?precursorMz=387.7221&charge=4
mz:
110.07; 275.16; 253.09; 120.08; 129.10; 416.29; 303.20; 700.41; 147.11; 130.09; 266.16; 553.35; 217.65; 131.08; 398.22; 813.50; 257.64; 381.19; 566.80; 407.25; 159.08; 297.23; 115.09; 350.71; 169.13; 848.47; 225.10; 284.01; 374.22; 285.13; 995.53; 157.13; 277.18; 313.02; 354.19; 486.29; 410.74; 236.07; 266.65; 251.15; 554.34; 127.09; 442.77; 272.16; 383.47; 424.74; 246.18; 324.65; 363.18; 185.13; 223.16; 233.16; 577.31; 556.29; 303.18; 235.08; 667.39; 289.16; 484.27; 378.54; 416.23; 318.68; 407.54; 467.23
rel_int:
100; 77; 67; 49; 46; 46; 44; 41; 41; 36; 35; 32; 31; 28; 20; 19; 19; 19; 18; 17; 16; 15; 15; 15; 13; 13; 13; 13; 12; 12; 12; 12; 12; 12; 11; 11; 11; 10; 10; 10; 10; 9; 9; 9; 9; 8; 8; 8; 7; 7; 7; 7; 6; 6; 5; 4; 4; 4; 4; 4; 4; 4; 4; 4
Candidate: DHKPVSALFHIGVK
Match confidence: very high
Mods: none
Theoretical neutral mass: 1546.8620 Da
Organism: Homo sapiens
Measured neutral mass: 1546.859 Da
Order taken from the database: D1-H2, P4-V5
Explained peaks: 147.11 = y1, 246.18 = y2, 303.20 = y3, 416.29 = y4, 553.35 = y5, 277.18 = y5^2, 700.41 = y6, 350.71 = y6^2, 813.50 = y7, 407.25 = y7^2, 442.77 = y8^2, 486.29 = y9^2, 253.09 = b2, 381.19 = b3, 577.31 = b5, 289.16 = b5^2, 424.74 = b8^2, 995.53 = b9, 566.80 = b10^2, 129.10 = y1-18, 130.09 = y1-17, 235.08 = b2-18, 363.18 = b3-18, 225.10 = a2, 383.47 = parent-17^4, 131.08 = SA-28 internal, 157.13 = AL-28 internal, 159.08 = SA internal, 185.13 = AL internal, 223.16 = HI-28 internal, 251.15 = HI internal, 272.16 = SAL internal, 285.13 = FH internal, 398.22 = LFH internal, 110.07 = imm(H), 120.08 = imm(F)

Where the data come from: Sample organism: Homo sapiens. Precursor fragmentation: HCD.